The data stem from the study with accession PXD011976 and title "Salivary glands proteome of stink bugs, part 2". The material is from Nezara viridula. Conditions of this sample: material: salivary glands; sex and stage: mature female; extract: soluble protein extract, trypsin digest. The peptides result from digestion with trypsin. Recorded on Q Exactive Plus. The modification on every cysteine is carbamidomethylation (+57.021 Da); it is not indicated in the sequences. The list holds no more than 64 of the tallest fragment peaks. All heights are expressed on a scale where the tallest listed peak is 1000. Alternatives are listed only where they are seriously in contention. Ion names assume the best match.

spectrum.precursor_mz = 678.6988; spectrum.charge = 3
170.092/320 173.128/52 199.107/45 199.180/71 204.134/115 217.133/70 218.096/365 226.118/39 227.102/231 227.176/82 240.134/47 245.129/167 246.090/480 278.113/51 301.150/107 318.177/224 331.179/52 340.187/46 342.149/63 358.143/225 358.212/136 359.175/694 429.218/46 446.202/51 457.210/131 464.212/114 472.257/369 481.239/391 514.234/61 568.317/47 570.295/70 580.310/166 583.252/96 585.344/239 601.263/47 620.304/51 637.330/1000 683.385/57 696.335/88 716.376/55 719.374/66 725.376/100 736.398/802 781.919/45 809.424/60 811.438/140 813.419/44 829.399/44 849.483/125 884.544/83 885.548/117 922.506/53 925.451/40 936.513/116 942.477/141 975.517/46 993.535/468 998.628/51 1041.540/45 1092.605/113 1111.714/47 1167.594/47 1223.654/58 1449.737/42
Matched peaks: 637.330 is y6; 736.398 is y7; 359.175 is b3; 246.090 is b2; 993.535 is y10; 481.239 is y4; 472.257 is b4; 218.096 is a2; 585.344 is b5; 227.102 is int. PE; 358.143 is int. PEM; 318.177 is y3; 580.310 is y5; 942.477 is b8; 811.438 is b7; 457.210 is int. PEMV; 849.483 is y8; 936.513 is y9; 204.134 is y2; 464.212 is y4-NH3; 1092.605 is y11; 301.150 is y3-NH3; 725.376 is y14++; 227.176 is int. II; 199.180 is int. II-CO; 719.374 is y7-NH3; 342.149 is b3-NH3; 514.234 is int. PEMVG; 1223.654 is y12; 331.179 is a3; 278.113 is int. YN; 620.304 is y6-NH3; 568.317 is b5-NH3; 601.263 is int. PEMVGS; 1167.594 is b11-H2O; 340.187 is int. LPE; 975.517 is y10-H2O; 199.107 is int. PE-CO; 1041.540 is b9; 781.919 is y15++; 1449.737 is y14; 925.451 is b8-NH3
Best hit: NMIILPEMVGSIVGVYNGK (confidence 0.99)
Modifications: none; Chemical formula: C91H152N22O26S2; Theoretical neutral mass: 2033.0690 Da; Precursor error: +2.8 ppm; Bond coverage: 15 of 18; Organism: Nezara viridula; Precursor neutral mass: 2033.075 Da; Residues whose order the peaks leave open: N1-M2, P6-E7, G18-K19